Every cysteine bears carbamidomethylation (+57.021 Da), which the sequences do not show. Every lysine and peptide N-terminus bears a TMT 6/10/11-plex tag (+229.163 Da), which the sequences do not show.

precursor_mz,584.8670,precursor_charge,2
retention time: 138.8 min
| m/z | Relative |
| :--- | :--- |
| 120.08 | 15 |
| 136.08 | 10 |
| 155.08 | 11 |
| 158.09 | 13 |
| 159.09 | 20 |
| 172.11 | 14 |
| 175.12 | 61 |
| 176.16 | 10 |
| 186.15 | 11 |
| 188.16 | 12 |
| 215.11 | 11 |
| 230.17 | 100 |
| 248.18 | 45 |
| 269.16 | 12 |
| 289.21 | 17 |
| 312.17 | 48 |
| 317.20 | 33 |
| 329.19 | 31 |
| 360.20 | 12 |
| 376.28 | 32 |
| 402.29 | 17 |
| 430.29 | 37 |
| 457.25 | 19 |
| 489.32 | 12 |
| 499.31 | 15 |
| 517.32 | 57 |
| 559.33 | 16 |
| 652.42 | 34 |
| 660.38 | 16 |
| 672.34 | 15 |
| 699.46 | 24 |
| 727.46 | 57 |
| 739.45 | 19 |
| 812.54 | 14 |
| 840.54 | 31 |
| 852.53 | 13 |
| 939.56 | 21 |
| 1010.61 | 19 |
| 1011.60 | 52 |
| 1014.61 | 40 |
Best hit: SLSPILPGR
Confidence in the match: 99%
Mods: only the fixed ones
Monoisotopic mass: 1167.7178 Da
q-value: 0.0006
Protein's organism: Homo sapiens
Assignments: 175.12 -> y1, 329.19 -> y3, 652.42 -> y6, 739.45 -> y7, 852.53 -> y8, 317.20 -> b1, 430.29 -> b2, 517.32 -> b3, 727.46 -> b5, 840.54 -> b6, 158.09 -> y1-NH3, 215.11 -> y2-NH3, 312.17 -> y3-NH3, 499.31 -> b3-H2O, 289.21 -> a1, 402.29 -> a2, 489.32 -> a3, 699.46 -> a5, 812.54 -> a6, 155.08 -> PG internal, 230.17 -> whole tag

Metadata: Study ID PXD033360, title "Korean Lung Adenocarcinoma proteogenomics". The sample is from Homo sapiens. Sample details: material: lung tissue; clinical group: never-smoker lung adenocarcinoma without EGFR or ALK alteration; extract: tryptic peptides, high-pH reversed-phase fraction, global proteome; fraction: 15. Digestion: trypsin. Instrument: Q Exactive; fragmentation: HCD.